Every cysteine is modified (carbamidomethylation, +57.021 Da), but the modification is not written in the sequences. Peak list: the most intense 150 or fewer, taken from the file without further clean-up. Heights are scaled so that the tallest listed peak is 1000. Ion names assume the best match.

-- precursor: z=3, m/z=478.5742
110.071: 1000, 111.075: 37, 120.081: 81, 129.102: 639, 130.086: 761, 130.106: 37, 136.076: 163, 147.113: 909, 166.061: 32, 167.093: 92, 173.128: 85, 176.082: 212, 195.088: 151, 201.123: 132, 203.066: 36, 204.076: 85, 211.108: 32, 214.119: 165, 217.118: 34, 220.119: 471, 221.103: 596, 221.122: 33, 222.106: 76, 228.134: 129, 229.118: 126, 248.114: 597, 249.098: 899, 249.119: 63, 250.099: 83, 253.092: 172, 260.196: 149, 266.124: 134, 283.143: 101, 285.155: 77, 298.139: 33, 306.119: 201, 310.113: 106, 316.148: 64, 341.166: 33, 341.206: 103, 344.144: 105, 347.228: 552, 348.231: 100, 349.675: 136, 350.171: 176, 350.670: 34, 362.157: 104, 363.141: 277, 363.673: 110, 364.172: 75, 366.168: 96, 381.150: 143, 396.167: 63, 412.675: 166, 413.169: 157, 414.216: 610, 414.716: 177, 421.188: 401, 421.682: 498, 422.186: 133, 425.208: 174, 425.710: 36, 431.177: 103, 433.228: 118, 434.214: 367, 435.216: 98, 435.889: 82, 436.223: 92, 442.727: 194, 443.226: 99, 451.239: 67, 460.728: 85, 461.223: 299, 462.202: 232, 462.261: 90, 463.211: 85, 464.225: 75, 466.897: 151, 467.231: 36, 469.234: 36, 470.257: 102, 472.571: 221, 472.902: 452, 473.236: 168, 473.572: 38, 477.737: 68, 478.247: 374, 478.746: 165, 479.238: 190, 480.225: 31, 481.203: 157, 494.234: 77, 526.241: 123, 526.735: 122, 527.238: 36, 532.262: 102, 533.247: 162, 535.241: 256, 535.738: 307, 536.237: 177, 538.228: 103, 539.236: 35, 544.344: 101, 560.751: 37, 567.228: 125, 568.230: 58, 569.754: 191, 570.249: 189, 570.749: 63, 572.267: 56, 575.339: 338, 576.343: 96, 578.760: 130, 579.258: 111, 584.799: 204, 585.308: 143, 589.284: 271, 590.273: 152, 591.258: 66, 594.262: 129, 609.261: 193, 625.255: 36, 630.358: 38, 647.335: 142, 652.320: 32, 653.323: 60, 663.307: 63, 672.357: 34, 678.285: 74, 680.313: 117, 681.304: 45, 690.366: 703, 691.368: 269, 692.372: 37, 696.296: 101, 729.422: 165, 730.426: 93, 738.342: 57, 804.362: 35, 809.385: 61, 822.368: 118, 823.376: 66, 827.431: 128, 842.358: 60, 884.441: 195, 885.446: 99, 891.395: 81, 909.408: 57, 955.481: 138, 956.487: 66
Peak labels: [(147.113, "y1"), (260.196, "y2"), (347.228, "y3"), (575.339, "y5"), (690.366, "y6"), (827.431, "y7"), (414.216, "y7(2+)"), (884.441, "y8"), (442.727, "y8(2+)"), (955.481, "y9"), (584.799, "y12(2+)"), (653.323, "y13(2+)"), (435.889, "y13(3+)"), (266.124, "b2"), (129.102, "y1-H2O"), (130.086, "y1-NH3"), (672.357, "y6-H2O"), (434.214, "y8-NH3(2+)"), (248.114, "b2-H2O"), (249.098, "b2-NH3"), (306.119, "b3-NH3"), (362.157, "b4-H2O"), (363.141, "b4-NH3"), (461.223, "b5-H2O"), (532.262, "b6-H2O"), (533.247, "b6-NH3"), (589.284, "b7-H2O"), (590.273, "b7-NH3"), (363.673, "b8-H2O(2+)"), (842.358, "b9-NH3"), (421.188, "b9-H2O(2+)"), (421.682, "b9-NH3(2+)"), (535.241, "b11-H2O(2+)"), (535.738, "b11-NH3(2+)"), (578.760, "b12-H2O(2+)"), (472.571, "precursor-H2O(3+)"), (472.902, "precursor-NH3(3+)"), (167.093, "internal HG-CO"), (173.128, "internal SL-CO"), (195.088, "internal HG"), (201.123, "internal SL"), (203.066, "internal N(+0.98)S"), (214.119, "internal GGV"), (228.134, "internal GVA"), (229.118, "internal DL"), (253.092, "internal HD"), (285.155, "internal GGVA"), (298.139, "internal LN(+0.98)S-H2O"), (310.113, "internal GHD"), (316.148, "internal LN(+0.98)S"), (344.144, "internal DLN(+0.98)"), (381.150, "internal AGHD"), (431.177, "internal DLN(+0.98)S"), (481.203, "internal HDLN(+0.98)"), (110.071, "H immonium"), (111.075, "H immonium M+1"), (130.106, "y1-H2O M+1"), (249.119, "b2-H2O M+1"), (250.099, "b2-NH3 M+1"), (348.231, "y3 M+1"), (364.172, "b8-H2O(2+) M+1"), (414.716, "y7(2+) M+1"), (422.186, "b9-NH3(2+) M+1"), (436.223, "y13(3+) M+1"), (443.226, "y8(2+) M+1"), (473.236, "precursor-NH3(3+) M+1"), (473.572, "precursor-NH3(3+) M+2"), (536.237, "b11-NH3(2+) M+1"), (576.343, "y5 M+1"), (579.258, "b12-H2O(2+) M+1"), (691.368, "y6 M+1"), (692.372, "y6 M+2"), (885.446, "y8 M+1"), (956.487, "y9 M+1")]
Ranked matches:
- QHGGVAGHDLN(+0.98)SLK	high
Mods: deamidation on N11; Calculated monoisotopic mass: 1432.7059 Da; Share of listed intensity explained: 67%; Organism: Homo sapiens; Neutral mass: 1432.701 Da

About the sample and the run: Derived from Homo sapiens. The proteins had been digested by trypsin. MS2 fragmentation method: HCD.